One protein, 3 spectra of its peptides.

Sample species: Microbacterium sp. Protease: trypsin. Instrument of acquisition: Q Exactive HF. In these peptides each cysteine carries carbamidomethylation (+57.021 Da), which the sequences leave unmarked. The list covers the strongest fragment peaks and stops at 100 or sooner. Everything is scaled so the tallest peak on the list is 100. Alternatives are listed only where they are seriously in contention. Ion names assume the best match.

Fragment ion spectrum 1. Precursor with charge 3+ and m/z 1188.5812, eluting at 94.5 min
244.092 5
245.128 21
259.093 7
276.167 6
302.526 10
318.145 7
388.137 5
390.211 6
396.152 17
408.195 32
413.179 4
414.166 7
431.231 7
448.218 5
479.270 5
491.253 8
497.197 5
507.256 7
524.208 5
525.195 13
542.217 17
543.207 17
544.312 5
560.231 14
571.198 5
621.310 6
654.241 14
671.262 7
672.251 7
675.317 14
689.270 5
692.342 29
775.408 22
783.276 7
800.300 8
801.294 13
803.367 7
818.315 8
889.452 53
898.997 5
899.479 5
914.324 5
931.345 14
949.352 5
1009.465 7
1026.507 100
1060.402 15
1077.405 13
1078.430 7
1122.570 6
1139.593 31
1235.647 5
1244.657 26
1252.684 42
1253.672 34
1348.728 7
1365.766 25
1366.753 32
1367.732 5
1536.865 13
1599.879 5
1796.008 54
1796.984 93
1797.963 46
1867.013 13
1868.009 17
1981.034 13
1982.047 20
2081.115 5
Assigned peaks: y2 +TR = 276.17, y3 +N = 390.21, y4 +T = 491.25, y7 +GNL = 775.41, y8 +N = 889.45, y9 +H = 1026.51, y10 +I = 1139.59, y11 +L = 1252.68, y12 +I = 1365.77, y16 = 1796.01, y17 +A = 1867.01, y18 +N = 1981.03, b6 = 560.23, b7 +E = 689.27, b8 +E = 818.32, b9 +M = 949.35, b10 +Q = 1077.41, y9-17 = 1009.47, y10-17 = 1122.57, y11-17 = 1235.65, y12-17 = 1348.73, b5-18 = 413.18, b5-17 = 414.17, b6-18 = 542.22, b6-17 = 543.21, b7-18 = 671.26, b7-17 = 672.25, b8-18 = 800.30, b8-17 = 801.29, b9-18 = 931.35, b10-17 = 1060.40, internal NE = 244.09, internal PF = 245.13, internal EE = 259.09, internal PYG = 318.15, internal EEE = 388.14, internal PFY = 408.20, internal PYGI = 431.23, internal YVNA = 448.22, internal PYGII = 544.31, internal PFYVNA = 692.34, y17 13C = 1868.01, y18 13C = 1982.05
Peptide call: GTASNEEEMQPFYVNAPYGIILIHNGNLTNTR
Match confidence: high

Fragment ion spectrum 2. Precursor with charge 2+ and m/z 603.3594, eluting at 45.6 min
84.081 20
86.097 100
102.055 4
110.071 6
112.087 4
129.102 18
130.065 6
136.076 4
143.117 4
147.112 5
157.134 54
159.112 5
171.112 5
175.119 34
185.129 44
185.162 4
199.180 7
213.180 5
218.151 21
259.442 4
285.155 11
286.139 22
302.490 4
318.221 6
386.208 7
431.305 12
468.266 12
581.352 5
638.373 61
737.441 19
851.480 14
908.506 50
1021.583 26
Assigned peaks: y1 +R = 175.12, y4 +GHV = 468.27, y5 +L = 581.35, y6 +G = 638.37, y7 +V = 737.44, y8 +N = 851.48, y9 +G = 908.51, y10 +L = 1021.58, b2 +AL = 185.13, a2 = 157.13, internal LG-28 = 143.12, internal LG = 171.11, internal LGN = 285.16, Imm-L/I = 86.10, Imm-H = 110.07, Imm-R-17 = 112.09
Peptide call: ALLGNVGLGHVR
Match confidence: high

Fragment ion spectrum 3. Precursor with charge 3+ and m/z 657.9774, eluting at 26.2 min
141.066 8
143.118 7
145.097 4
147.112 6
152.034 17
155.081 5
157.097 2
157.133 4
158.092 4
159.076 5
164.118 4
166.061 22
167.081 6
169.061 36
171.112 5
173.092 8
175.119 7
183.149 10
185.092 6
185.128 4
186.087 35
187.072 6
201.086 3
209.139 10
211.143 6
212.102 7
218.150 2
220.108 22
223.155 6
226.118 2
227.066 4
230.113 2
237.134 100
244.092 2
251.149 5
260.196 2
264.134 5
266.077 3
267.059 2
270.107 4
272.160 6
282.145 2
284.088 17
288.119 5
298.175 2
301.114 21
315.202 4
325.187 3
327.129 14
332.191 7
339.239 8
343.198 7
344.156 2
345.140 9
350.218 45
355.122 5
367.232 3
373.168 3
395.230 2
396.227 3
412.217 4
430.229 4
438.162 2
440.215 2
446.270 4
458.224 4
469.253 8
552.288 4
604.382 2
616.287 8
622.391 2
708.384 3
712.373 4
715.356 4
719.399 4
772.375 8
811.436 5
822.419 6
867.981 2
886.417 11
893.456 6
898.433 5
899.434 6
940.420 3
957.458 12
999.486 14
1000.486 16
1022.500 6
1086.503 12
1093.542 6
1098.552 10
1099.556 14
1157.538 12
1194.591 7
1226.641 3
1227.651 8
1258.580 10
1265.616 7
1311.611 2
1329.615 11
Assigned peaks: y1 +K = 147.11, y2 +A = 218.15, y3 +N = 332.19, y4 +H = 469.25, y5 +M[+15.9949] = 616.29, y6 +V = 715.36, y7 +G = 772.38, y9 +AN = 957.46, y11 +AE = 1157.54, y12 +T = 1258.58, y13 +A = 1329.62, b2 +GQ = 186.09, b3 +D = 301.11, b10 = 886.42, b12 +EA = 1086.50, y5-64 = 552.29, y8-64 = 822.42, y9-64 = 893.46, y9-17 = 940.42, y10-64 = 1022.50, y11-64 = 1093.54, y12-64 = 1194.59, y13-64 = 1265.62, y13-18 = 1311.61, b2-17 = 169.06, b3-17 = 284.09, b4-17 = 355.12, a2 = 158.09, internal ATG-18 = 212.10, internal ATG = 230.11, internal DAT-18 = 270.11, internal TGI = 272.16, internal DAT = 288.12, internal ATGI = 343.20, internal DATG = 345.14, internal ATAE = 373.17
Peptide call: GQDATGIATAEANGVM[+15.9949]HNAK
Match confidence: high
Likely also present: VHIPSPIKVTGEHEATVR, 3+, precursor 657.37. Ions: y1 = 175.12, b2 = 237.13, b3 = 350.22, y4 = 446.27, y6 = 712.37, y8 = 898.43, y9 = 999.49, y10 = 1098.55, y11 = 1226.64

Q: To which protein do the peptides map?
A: Amidophosphoribosyltransferase (purF, A0A4Y4B4J9, Microbacterium maritypicum).

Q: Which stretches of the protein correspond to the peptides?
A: GQDATGIATAEANGVMHNAK (28-47), ALLGNVGLGHVR (63-74), GTASNEEEMQPFYVNAPYGIILIHNGNLTNTR (79-110).

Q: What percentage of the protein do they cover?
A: 64 of 490 residues, which is 13%.